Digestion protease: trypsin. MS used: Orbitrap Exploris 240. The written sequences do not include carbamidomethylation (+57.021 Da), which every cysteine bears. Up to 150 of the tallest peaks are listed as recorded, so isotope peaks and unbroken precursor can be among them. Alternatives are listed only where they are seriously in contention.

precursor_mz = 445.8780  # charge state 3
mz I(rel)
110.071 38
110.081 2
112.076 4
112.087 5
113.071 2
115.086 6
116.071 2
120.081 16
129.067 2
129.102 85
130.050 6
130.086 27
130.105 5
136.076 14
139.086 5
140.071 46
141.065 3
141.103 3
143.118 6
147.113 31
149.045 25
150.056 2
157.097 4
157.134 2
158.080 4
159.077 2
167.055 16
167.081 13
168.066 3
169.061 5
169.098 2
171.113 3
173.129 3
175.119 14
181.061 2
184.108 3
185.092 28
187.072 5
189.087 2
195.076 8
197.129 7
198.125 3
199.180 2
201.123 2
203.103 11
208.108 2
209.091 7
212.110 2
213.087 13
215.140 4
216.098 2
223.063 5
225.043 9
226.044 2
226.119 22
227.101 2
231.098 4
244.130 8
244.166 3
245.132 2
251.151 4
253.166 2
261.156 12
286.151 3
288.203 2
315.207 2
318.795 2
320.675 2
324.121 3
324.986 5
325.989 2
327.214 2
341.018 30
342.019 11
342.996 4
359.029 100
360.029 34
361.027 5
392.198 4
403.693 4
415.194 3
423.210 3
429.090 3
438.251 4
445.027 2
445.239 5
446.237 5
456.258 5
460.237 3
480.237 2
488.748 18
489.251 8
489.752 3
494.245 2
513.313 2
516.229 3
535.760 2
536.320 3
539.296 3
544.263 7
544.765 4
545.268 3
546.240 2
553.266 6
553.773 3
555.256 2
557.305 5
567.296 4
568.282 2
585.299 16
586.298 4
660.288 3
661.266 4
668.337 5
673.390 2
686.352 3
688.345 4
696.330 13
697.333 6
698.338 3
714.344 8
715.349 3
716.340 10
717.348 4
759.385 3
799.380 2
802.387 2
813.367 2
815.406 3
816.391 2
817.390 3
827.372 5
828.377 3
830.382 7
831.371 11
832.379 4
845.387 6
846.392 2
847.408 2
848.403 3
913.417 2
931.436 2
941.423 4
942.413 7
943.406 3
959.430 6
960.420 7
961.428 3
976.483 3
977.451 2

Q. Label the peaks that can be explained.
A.
112.087 → imm R-NH3
129.102 → y1-H2O
130.086 → y1-NH3
130.105 → y1-H2O+i
147.113 → y1
203.103 → a2
213.087 → b2-H2O
231.098 → b2
244.130 → y2-NH3
245.132 → y2-NH3+i
261.156 → y2
392.198 → y3
403.693 → y6(2+)
460.237 → y7(2+)
480.237 → y8-NH3(2+)
488.748 → y8(2+)
489.251 → y8(2+)+i
489.752 → y8(2+)+2i
544.263 → y9-H2O(2+)
544.765 → y9-H2O(2+)+i
545.268 → y9-H2O(2+)+2i
553.266 → y9(2+)
553.773 → y9(2+)+i
668.337 → b6-H2O
686.352 → b6
976.483 → y8

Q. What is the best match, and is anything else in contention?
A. ETEGLREEMNK, probability 0.99